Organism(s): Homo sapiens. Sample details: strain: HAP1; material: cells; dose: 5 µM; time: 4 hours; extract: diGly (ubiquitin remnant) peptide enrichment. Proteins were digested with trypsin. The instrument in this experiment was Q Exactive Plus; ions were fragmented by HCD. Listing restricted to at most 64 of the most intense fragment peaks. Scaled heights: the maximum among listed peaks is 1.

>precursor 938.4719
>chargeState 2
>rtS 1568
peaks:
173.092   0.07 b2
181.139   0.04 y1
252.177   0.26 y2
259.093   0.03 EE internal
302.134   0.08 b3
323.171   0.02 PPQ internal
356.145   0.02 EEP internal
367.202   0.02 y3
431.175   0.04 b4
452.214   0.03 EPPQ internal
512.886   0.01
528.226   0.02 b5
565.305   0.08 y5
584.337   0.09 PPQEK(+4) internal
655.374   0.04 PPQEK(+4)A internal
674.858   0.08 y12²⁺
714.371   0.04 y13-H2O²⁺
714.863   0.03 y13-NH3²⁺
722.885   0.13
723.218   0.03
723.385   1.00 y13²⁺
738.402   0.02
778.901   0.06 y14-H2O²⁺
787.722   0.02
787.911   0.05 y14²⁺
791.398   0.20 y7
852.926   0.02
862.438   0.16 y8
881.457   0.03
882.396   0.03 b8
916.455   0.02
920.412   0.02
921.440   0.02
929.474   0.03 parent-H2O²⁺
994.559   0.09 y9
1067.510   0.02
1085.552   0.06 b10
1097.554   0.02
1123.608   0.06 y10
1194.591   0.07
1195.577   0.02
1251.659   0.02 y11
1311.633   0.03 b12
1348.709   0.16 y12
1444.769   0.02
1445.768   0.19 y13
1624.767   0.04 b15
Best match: TAEEPPQEK(+4)APEPTDAR(+6)
Confidence: 99%
Elemental formula: C72[13C]6H120[2H]4N22O31 | Intensity explained: 87% | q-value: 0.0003 | Protein's organism: Homo sapiens | Neutral mass: 1874.929 Da | Stretches of unproven order: T1-A2, P11-E12, P13-T14